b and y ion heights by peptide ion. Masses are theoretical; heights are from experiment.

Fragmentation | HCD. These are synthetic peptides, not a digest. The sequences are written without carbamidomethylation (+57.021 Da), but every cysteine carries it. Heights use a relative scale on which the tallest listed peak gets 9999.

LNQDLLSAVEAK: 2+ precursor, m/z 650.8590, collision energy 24
147.11, Intensität 900 [y1]
218.15, Intensität 2300 [y2]
228.13, Intensität 7099 [b2]
347.19, Intensität 2900 [y3]
356.19, Intensität 2700 [b3]
446.26, Intensität 1800 [y4]
471.22, Intensität 3200 [b4]
473.27, Intensität 200 [y9 2+]
517.30, Intensität 2400 [y5]
537.30, Intensität 3899 [y10 2+]
584.30, Intensität 2300 [b5]
594.32, Intensität 3401 [y11 2+]
604.33, Intensität 9999 [y6]
697.39, Intensität 1000 [b6]
717.41, Intensität 7900 [y7]
784.42, Intensität 200 [b7]
830.50, Intensität 3300 [y8]
855.46, Intensität 200 [b8]
945.53, Intensität 5097 [y9]
954.53, Intensität 200 [b9]
1073.58, Intensität 4799 [y10]
1083.57, Intensität 300 [b10]
1187.63, Intensität 600 [y11]

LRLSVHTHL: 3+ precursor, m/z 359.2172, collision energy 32
132.10, Intensität 5200 [y1]
235.66, Intensität 600 [b4 2+]
254.14, Intensität 1500 [y4 2+]
269.16, Intensität 6899 [y2]
270.19, Intensität 5097 [b2]
353.72, Intensität 1999 [b6 2+]
370.21, Intensität 3601 [y3]
383.28, Intensität 1500 [b3]
404.25, Intensität 1999 [b7 2+]
470.31, Intensität 9999 [b4]
507.27, Intensität 1800 [y4]
569.38, Intensität 5000 [b5]
706.44, Intensität 1899 [b6]
807.48, Intensität 900 [b7]

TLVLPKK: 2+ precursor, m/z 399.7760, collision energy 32
147.11, Intensität 700 [y1]
215.14, Intensität 4099 [b2]
275.21, Intensität 1000 [y2]
314.21, Intensität 600 [b3]
372.26, Intensität 9999 [y3]
485.34, Intensität 3000 [y4]
584.41, Intensität 5000 [y5]
697.50, Intensität 600 [y6]

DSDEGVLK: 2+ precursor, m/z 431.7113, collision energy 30
147.11, Intensität 7997 [y1]
203.07, Intensität 3999 [b2]
260.20, Intensität 5898 [y2]
318.09, Intensität 600 [b3]
359.27, Intensität 600 [y3]
374.20, Intensität 200 [y7 2+]
416.29, Intensität 5097 [y4]
504.16, Intensität 100 [b5]
545.33, Intensität 5600 [y5]
660.36, Intensität 9999 [y6]
747.39, Intensität 1500 [y7]

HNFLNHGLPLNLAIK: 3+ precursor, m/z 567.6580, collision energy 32
147.11, Intensität 1400 [y1]
252.11, Intensität 1400 [b2]
260.20, Intensität 800 [y2]
331.23, Intensität 500 [y3]
382.19, Intensität 3701 [b6 2+]
384.75, Intensität 1200 [y7 2+]
399.18, Intensität 500 [b3]
410.70, Intensität 9999 [b7 2+]
444.32, Intensität 300 [y4]
467.24, Intensität 2500 [b8 2+]
512.26, Intensität 500 [b4]
515.76, Intensität 300 [b9 2+]
538.33, Intensität 600 [y10 2+]
558.36, Intensität 400 [y5]
572.31, Intensität 1000 [b10 2+]
595.36, Intensität 100 [y11 2+]
626.30, Intensität 2900 [b5]
629.33, Intensität 3701 [b11 2+]
671.45, Intensität 400 [y6]
685.87, Intensität 1600 [b12 2+]
721.39, Intensität 700 [b13 2+]
725.43, Intensität 500 [y13 2+]
763.36, Intensität 200 [b6]
768.50, Intensität 6298 [y7]
782.45, Intensität 700 [y14 2+]
820.38, Intensität 400 [b7]
881.58, Intensität 600 [y8]
933.47, Intensität 1000 [b8]
938.60, Intensität 1400 [y9]
1075.66, Intensität 100 [y10]